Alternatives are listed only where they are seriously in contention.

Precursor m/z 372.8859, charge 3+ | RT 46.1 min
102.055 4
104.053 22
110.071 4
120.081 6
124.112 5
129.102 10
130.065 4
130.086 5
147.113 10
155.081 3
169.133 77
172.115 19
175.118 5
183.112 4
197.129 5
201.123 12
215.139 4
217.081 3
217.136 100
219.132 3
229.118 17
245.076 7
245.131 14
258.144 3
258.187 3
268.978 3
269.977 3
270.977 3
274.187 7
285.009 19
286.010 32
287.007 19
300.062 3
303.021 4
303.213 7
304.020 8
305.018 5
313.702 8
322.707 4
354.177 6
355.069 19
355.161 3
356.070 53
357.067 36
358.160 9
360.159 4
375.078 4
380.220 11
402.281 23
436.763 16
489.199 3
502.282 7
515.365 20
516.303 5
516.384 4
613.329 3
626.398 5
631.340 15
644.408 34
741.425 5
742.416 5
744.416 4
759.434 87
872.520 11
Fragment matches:
* 102.06 = E immonium
* 104.05 = M immonium
* 129.10 = y1-H2O
* 130.09 = y1-NH3
* 147.11 = y1
* 201.12 = int ID-CO
* 217.08 = int DE-CO
* 217.14 = a2
* 229.12 = int ID
* 245.08 = int DE
* 245.13 = b2
* 258.19 = y4^2+
* 303.21 = y2
* 313.70 = y5-H2O^2+
* 322.71 = y5^2+
* 358.16 = int IDE
* 360.16 = int MID
* 380.22 = y6^2+
* 402.28 = y3
* 436.76 = y7^2+
* 489.20 = int MIDE
* 502.28 = y8^2+
* 515.37 = y4
* 626.40 = y5-H2O
* 644.41 = y5
* 741.43 = y6-H2O
* 759.43 = y6
* 872.52 = y7
Interpretation: LMIDEIVRK, probability 0.99
Formula: C49H89N13O14S
Theoretical neutral mass: 1115.6373 Da
Bonds covered: 8 of 8
From protein: Meiosis-specific nuclear structural protein 1 (MNS1, Q8NEH6)
Residues: 214-222
Species: Homo sapiens
Precursor neutral mass: 1115.636 Da

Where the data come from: The sample under study is from Homo sapiens. Conditions of this sample: material: ejaculated spermatozoa. Protease used: trypsin. Ions fragmented via HCD.